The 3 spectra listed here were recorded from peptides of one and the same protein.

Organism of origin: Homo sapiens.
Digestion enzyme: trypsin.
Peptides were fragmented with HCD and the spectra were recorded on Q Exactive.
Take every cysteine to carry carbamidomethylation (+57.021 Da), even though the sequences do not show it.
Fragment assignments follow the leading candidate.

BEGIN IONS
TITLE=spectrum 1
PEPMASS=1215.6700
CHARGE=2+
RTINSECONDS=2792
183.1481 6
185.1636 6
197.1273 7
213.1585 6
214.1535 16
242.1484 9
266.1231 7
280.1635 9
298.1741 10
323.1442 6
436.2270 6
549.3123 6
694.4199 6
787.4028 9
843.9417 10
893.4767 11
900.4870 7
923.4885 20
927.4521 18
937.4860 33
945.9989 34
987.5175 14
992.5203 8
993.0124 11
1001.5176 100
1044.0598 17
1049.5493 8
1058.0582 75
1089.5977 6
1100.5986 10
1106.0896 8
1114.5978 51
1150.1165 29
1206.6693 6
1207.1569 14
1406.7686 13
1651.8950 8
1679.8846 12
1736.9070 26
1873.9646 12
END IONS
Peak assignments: y6 (694.42) | b2 +VL (213.16) | b8 (893.48) | b10 +PV (1089.60) | b13 +FGI (1406.77) | b15 +CL (1679.88) | b16 +G (1736.91) | b17 +H (1873.96) | b17^2+ (937.49) | b18^2+ +Q (1001.52) | b19^2+ +L (1058.06) | b20^2+ +L (1114.60) | b21^2+ +A (1150.12) | b19-NH3^2+ (1049.55) | b20-NH3^2+ (1106.09) | a2 (185.16) | a15 (1651.90) | parent-NH3^2+ (1207.16) | int(PV) (197.13) | int(QL-CO) (214.15) | int(QL) (242.15) | int(HQ) (266.12) | int(GHQ) (323.14) | int(LGHQ) (436.23)
Top hit: VLSEPNPRPVFGICLGHQLLAL (very high)

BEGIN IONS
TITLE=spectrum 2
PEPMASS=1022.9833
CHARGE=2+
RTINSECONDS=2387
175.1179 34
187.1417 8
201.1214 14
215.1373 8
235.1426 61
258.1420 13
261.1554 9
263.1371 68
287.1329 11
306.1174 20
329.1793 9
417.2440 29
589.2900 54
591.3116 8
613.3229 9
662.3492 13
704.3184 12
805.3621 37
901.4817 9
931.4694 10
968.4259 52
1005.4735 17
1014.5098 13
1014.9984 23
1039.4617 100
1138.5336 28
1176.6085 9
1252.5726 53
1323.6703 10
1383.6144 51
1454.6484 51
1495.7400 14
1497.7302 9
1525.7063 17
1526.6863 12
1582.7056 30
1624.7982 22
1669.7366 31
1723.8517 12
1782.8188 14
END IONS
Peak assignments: y1 +R (175.12) | y3 +LE (417.24) | y5 +GD (589.29) | y6 +D (704.32) | y7 +T (805.36) | y8 +Y (968.43) | y9 +A (1039.46) | y10 +V (1138.53) | y11 +N (1252.57) | y12 +M (1383.61) | y13 +A (1454.65) | y15 +GA (1582.71) | y16 +S (1669.74) | y17 +L (1782.82) | b2 +YV (263.14) | b6 (591.31) | b7 +A (662.35) | y2-NH3 (287.13) | a2 (235.14) | int(LS) (201.12) | int(LSG) (258.14) | int(LSGA) (329.18)
Top hit: YVLSGAAMNVAYTDGDLER (very high)

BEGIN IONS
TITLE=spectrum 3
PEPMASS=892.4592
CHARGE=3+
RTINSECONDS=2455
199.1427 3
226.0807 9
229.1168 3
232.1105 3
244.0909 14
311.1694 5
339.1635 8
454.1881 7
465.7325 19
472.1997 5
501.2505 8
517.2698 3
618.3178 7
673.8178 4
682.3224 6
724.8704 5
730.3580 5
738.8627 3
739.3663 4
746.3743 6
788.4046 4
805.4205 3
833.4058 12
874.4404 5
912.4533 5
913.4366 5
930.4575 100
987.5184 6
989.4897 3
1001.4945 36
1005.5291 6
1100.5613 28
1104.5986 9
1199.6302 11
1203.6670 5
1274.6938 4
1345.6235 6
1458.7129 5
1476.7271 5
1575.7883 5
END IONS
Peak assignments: y4 (517.27) | y5 +T (618.32) | y6 +Q (746.37) | y7 +S (833.41) | y8 +P (930.46) | y8^2+ (465.73) | y9 +A (1001.49) | y9^2+ (501.25) | y10 +V (1100.56) | y11 +V (1199.63) | y17^2+ (912.45) | b2 +EN (244.09) | b4 +LD (472.20) | b9 (989.49) | b13^2+ (682.32) | b14 +I (1476.73) | b14^2+ (738.86) | b15 +V (1575.79) | b15^2+ (788.40) | y8-NH3 (913.44) | b2-H2O (226.08) | b3-H2O (339.16) | b4-H2O (454.19) | b13-H2O (1345.62) | b14-H2O (1458.71) | b14-NH3^2+ (730.36) | int(VV) (199.14) | int(LD) (229.12) | b14^2+ 13C (739.37)
Top hit: ENLDPLGIHTGESIVVAPSQTLNDR (very high)

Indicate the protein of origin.
Multifunctional protein CAD (CAD, P27708).